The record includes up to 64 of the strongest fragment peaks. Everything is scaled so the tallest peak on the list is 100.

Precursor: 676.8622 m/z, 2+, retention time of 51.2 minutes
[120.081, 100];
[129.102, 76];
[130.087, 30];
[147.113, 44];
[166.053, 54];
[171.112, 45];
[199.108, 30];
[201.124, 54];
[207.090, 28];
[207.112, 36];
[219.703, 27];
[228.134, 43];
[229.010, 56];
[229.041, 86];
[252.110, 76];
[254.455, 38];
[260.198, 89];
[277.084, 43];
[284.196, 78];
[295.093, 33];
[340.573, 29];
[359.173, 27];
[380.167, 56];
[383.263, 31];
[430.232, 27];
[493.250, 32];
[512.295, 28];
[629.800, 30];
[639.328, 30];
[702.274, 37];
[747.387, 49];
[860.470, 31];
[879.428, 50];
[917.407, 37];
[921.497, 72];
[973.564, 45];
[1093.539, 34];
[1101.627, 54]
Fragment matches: 147.113 y1 +K | 260.198 y2 +I | 747.387 y7 | 860.470 y8 +L | 973.564 y9 +L | 1101.627 y10 +Q | 252.110 b2 +[+57.0215]-GH | 380.167 b3 +Q | 493.250 b4 +L | 879.428 b8 | 1093.539 b10 +VD | 129.102 y1-H2O | 130.087 y1-NH3
Leading candidate: [+57.0215]-GHQLLSADVDIK, weak; alternatively GH[+57.0215]QLLSADVDIK, very weak

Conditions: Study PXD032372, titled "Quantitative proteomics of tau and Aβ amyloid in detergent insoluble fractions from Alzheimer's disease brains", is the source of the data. The origin of the sample is Homo sapiens. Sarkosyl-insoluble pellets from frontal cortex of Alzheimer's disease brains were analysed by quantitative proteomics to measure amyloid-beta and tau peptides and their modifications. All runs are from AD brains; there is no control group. 1% sarkosyl extraction of frontal cortex, 100,000g pellet, trypsin or Lys-N digestion, stable isotope labelled standards, label-free LC-MS/MS on Orbitrap. Experimental condition: material: frontal cortex; clinical group: Alzheimer's disease. The proteins underwent trypsin digestion. MS2 spectra: HCD, acquired on Orbitrap Eclipse.